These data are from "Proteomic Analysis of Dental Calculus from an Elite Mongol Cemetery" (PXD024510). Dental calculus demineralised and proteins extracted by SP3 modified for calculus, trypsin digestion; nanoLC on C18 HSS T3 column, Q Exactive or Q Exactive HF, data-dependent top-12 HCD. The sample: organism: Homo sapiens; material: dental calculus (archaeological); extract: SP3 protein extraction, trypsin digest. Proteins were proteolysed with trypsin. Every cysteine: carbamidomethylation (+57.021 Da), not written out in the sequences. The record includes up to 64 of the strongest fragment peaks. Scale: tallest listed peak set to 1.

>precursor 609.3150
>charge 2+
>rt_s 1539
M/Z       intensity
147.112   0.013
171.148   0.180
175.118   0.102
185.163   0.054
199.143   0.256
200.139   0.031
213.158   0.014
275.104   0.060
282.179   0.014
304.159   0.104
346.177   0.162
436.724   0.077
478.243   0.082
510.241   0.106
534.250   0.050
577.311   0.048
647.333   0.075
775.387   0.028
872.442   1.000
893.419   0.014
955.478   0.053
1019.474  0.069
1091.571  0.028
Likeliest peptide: VVM[Oxidation]PQLTEER (99%)
Elemental formula: C51H88N14O18S
Precursor mass error: +2.7 ppm
Matched intensity: 92%
Backbone bonds with an ion: 7 of 9
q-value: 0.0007
Observed mass: 1216.615 Da
Peaks accounted for: 175.118 [y1], 304.159 [y2], 534.250 [y4], 647.333 [y5], 775.387 [y6], 872.442 [y7], 436.724 [y7^2+], 1019.474 [y8], 510.241 [y8^2+], 199.143 [b2], 346.177 [b3], 955.478 [y8-CH4SO], 478.243 [y8-CH4SO^2+], 282.179 [b3-CH4SO], 171.148 [a2], 577.311 [precursor-CH4SO^2+]